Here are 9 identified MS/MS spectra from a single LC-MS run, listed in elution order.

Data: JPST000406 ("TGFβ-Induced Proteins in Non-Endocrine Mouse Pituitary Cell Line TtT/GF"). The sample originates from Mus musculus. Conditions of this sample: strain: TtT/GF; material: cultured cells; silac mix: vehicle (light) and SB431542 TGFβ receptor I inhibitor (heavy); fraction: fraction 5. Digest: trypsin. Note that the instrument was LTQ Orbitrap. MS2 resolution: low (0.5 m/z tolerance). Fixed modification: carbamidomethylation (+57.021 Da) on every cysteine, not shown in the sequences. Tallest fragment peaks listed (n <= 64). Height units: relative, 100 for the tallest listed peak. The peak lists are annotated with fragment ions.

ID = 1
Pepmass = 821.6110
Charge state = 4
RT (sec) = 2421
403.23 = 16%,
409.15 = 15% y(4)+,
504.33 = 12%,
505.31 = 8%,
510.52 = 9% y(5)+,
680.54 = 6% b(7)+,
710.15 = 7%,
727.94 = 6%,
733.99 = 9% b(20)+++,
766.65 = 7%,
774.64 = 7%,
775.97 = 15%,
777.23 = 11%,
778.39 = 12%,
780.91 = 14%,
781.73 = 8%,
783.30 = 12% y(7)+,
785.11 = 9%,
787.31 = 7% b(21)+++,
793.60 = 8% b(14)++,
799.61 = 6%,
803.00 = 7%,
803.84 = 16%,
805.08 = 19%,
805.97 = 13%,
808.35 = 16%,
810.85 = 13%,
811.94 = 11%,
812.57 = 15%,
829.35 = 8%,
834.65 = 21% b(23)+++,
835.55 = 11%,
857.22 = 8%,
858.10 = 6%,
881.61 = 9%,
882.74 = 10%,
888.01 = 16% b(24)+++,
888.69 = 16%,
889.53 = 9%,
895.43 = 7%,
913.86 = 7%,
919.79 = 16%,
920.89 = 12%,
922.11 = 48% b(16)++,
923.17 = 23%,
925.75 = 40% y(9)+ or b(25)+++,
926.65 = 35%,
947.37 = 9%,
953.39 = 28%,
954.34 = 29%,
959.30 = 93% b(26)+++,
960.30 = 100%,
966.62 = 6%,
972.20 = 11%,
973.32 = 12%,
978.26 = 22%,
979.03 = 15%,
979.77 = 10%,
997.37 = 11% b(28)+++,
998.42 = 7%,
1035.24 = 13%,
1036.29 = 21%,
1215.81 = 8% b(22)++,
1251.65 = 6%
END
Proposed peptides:
- AADAHVDAHYYEQNEQPTGTCAACITGGNR[Label:13C(6)]: 99%
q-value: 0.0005
Source protein: Adenosine kinase (Adk, P55264)
Taxon: Mus musculus

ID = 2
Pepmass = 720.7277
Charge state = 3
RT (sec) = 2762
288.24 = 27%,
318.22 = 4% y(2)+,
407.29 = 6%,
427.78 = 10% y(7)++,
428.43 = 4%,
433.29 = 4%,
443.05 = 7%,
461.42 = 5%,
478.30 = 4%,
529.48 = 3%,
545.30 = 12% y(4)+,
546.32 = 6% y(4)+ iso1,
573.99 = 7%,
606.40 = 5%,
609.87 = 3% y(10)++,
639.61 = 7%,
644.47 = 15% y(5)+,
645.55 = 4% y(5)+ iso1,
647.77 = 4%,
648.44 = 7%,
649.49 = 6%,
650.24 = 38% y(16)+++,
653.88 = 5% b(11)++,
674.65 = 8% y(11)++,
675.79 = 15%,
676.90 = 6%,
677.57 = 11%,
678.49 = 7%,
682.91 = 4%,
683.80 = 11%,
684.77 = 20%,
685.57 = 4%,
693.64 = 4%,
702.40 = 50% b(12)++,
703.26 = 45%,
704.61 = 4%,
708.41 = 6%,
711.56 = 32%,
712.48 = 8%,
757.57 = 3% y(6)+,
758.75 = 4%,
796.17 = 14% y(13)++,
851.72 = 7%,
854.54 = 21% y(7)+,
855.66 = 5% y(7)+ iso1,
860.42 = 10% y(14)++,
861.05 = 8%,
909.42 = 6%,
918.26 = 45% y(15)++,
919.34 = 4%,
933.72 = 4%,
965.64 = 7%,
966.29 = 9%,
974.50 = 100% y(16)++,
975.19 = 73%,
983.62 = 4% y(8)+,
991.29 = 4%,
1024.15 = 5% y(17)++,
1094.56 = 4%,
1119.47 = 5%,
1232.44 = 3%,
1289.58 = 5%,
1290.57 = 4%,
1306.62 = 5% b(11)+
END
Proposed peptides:
- LVLDENEETK[Label:13C(6)]EPLVQVHR[Label:13C(6)]: 99%
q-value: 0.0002
Source protein: Transcriptional regulator ATRX (Atrx, Q61687)
Taxon: Mus musculus

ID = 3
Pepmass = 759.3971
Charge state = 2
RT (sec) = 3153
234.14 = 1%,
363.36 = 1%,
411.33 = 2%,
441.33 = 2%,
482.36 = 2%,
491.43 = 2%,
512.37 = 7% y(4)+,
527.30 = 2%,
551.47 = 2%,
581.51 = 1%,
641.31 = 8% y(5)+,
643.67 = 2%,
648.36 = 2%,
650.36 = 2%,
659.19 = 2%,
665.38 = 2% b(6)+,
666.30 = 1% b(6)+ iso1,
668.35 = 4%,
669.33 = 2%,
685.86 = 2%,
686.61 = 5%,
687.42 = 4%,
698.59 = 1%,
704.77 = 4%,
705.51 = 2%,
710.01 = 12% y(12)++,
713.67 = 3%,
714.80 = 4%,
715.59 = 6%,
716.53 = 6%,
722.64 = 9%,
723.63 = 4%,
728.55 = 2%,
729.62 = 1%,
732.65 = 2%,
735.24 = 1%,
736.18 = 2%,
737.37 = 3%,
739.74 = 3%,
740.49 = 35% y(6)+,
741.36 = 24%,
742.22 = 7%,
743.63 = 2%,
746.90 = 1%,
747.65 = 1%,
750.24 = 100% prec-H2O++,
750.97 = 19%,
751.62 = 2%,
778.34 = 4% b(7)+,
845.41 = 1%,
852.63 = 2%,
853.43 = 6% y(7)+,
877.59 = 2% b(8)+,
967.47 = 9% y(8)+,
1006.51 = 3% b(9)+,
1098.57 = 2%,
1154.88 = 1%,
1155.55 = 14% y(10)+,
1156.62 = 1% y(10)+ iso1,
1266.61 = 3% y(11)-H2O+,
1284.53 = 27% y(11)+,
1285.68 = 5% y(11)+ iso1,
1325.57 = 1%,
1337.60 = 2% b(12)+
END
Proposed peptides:
- VK[Label:13C(6)]EGMNIVEAMER[Label:13C(6)]: 99%
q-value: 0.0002
Source protein: Peptidyl-prolyl cis-trans isomerase A (Ppia, P17742)
Taxon: Mus musculus

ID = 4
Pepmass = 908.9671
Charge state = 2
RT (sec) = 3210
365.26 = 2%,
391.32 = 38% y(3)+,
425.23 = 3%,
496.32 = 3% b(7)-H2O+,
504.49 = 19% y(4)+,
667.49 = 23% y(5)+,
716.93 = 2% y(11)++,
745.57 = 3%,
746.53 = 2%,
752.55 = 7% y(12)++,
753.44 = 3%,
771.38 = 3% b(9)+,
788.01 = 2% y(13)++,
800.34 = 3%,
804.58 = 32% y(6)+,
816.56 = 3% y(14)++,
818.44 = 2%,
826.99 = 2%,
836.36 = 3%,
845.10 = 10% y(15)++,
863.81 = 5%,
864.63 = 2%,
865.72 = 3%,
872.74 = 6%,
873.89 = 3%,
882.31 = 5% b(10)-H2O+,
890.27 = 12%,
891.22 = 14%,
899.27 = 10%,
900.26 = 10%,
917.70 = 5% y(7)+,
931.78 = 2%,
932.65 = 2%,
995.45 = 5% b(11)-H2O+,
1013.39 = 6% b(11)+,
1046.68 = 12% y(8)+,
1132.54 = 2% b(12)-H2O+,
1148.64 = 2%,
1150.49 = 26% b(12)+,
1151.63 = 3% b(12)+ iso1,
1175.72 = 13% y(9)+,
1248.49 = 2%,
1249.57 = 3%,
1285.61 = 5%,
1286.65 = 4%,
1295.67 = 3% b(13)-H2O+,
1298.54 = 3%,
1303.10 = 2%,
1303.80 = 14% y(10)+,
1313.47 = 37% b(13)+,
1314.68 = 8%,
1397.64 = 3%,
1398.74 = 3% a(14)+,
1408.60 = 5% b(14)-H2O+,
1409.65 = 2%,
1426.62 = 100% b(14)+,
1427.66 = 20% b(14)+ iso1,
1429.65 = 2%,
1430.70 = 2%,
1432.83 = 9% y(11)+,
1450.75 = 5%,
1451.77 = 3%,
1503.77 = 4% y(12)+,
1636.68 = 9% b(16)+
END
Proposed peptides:
- AGGGAAEQEELHYIPIR[Label:13C(6)]: 99%
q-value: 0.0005
Source protein: Serine/threonine-protein kinase Nek9 (Nek9, Q8K1R7)
Taxon: Mus musculus

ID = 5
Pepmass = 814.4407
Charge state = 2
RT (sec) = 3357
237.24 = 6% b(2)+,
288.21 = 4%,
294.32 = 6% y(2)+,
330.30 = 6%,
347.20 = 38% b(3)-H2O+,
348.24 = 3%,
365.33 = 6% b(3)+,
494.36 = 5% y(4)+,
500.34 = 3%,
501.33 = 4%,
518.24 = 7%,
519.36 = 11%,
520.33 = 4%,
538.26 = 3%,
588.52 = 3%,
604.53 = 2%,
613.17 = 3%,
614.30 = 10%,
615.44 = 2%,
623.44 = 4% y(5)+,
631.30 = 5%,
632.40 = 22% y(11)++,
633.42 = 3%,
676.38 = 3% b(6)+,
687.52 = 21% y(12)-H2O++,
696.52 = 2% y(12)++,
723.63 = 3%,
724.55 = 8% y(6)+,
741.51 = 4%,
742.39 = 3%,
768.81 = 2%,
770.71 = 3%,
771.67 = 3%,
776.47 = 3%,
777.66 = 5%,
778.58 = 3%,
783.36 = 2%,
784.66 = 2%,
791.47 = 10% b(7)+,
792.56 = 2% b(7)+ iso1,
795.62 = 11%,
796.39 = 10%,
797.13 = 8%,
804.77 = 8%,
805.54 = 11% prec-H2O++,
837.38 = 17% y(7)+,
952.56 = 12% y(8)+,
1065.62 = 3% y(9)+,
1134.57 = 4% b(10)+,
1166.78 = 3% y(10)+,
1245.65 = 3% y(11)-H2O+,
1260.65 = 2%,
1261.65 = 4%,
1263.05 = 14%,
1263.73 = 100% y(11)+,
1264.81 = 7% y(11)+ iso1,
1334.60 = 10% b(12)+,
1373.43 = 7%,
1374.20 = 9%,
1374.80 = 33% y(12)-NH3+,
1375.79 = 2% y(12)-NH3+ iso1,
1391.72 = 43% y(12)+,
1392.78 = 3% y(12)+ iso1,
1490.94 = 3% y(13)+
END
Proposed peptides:
- HVQPTLDLTEAELR[Label:13C(6)]: 99%
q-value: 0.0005
Source protein: Chondroitin sulfate proteoglycan 4 (Cspg4, Q8VHY0)
Taxon: Mus musculus

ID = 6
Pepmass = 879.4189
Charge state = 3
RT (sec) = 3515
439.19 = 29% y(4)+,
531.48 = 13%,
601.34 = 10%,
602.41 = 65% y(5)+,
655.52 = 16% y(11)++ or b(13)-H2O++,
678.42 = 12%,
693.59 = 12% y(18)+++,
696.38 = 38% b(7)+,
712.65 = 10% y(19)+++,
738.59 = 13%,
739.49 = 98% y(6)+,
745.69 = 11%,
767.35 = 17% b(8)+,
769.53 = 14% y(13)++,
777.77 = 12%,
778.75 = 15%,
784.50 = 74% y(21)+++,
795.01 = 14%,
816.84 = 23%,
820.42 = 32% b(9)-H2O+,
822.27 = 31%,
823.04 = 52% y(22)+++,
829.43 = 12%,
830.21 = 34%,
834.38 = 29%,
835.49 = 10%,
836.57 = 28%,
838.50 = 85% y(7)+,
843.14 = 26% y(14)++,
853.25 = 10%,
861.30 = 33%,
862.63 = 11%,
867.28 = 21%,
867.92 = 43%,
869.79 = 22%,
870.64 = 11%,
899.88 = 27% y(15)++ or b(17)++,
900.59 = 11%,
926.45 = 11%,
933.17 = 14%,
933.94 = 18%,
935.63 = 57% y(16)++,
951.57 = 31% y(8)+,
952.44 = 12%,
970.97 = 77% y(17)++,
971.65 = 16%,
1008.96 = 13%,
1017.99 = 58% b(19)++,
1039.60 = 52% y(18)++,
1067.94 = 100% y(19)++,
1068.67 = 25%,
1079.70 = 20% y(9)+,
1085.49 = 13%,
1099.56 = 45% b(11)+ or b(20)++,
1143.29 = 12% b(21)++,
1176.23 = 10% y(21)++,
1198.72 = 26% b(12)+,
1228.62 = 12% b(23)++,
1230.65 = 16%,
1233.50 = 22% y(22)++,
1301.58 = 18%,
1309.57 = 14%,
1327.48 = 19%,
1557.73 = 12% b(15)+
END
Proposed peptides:
- GIDSEGHAANFVETEQIVHYSGNR[Label:13C(6)]: 99%
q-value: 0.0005
Source protein: Phosphatidylinositol-3-phosphatase SAC1 (Sacm1l, Q9EP69)
Taxon: Mus musculus

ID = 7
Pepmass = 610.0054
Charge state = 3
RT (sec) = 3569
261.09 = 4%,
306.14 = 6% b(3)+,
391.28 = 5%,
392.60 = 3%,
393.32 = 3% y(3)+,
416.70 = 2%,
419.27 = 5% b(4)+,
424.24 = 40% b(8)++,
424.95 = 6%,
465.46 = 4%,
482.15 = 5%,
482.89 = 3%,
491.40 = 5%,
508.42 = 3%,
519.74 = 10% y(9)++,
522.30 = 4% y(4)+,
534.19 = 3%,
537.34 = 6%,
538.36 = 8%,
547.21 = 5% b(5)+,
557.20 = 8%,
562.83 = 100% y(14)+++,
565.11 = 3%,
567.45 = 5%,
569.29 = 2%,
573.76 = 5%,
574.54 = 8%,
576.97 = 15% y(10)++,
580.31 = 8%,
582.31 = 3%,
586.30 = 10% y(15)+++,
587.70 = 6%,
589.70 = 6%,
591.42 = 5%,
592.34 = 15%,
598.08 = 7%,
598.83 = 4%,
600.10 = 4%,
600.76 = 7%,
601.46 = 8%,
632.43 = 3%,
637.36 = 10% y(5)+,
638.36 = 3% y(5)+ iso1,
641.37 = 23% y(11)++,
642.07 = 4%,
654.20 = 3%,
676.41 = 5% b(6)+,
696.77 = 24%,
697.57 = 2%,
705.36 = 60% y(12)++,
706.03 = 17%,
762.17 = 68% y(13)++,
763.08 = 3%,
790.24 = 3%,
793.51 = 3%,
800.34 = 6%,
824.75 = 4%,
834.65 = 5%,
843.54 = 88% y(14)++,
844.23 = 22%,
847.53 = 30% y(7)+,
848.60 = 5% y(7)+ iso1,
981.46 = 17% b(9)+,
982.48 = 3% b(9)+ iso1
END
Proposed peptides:
- AAYLQENGK[Label:13C(6)]PLDEVLR[Label:13C(6)]: 99%
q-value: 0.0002
Source protein: Annexin A1 (Anxa1, P10107)
Taxon: Mus musculus

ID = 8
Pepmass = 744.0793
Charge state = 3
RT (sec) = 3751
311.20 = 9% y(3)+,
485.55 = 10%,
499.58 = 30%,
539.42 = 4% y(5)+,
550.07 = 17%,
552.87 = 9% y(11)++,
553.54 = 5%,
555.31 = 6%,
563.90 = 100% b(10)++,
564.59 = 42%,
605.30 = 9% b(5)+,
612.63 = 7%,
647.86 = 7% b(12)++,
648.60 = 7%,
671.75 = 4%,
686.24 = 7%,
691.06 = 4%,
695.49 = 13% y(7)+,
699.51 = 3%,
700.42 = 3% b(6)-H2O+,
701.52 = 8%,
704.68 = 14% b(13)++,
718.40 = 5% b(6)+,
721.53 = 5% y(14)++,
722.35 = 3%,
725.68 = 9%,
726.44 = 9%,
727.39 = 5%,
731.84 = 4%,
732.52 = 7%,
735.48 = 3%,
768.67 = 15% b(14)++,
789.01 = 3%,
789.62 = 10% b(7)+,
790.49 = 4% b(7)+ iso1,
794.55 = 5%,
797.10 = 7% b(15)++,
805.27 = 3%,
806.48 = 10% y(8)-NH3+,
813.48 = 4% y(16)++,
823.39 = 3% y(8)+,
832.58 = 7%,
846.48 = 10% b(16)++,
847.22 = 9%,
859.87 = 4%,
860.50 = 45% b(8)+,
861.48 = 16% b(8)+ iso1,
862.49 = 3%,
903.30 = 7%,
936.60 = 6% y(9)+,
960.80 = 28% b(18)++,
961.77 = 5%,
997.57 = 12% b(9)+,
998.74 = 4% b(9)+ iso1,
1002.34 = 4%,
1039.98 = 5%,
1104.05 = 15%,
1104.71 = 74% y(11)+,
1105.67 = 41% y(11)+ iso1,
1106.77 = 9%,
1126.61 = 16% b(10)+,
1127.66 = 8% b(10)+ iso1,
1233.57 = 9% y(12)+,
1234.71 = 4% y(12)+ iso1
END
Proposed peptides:
- R[Label:13C(6)]LEAELAAHEPAIQGVLDTGK[Label:13C(6)]: 99%
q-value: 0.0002
Source protein: Spectrin alpha chain, non-erythrocytic 1 (Sptan1, P16546)
Taxon: Mus musculus

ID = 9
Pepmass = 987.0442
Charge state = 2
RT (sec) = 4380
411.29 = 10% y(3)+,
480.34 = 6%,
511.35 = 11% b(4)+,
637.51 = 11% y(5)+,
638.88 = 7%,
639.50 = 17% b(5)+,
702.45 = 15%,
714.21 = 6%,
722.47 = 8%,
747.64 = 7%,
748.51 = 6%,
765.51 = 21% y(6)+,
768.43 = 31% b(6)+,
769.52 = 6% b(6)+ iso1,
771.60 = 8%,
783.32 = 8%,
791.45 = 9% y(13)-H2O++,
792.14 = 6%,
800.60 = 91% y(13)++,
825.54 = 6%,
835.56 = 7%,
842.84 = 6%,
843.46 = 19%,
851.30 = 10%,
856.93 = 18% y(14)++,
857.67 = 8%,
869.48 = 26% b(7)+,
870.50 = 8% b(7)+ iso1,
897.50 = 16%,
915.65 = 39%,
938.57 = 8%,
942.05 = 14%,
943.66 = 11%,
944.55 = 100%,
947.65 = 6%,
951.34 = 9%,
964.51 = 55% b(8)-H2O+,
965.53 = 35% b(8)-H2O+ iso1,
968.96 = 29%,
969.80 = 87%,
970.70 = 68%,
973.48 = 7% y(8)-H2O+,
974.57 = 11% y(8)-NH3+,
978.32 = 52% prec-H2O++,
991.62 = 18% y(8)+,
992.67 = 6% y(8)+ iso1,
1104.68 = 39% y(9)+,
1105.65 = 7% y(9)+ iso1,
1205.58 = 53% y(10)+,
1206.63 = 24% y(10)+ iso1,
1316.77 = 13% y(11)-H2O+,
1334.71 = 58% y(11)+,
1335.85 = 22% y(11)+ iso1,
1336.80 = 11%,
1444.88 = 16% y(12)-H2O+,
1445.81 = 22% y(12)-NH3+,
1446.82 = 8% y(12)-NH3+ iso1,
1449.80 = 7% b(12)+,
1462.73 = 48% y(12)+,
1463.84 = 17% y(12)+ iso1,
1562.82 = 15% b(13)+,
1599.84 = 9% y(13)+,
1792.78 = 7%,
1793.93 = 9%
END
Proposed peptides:
- FLLHQETLPEQLLTER[Label:13C(6)]: 99%
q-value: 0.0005
Source protein: Nuclear pore complex protein Nup133 (Nup133, Q8R0G9)
Taxon: Mus musculus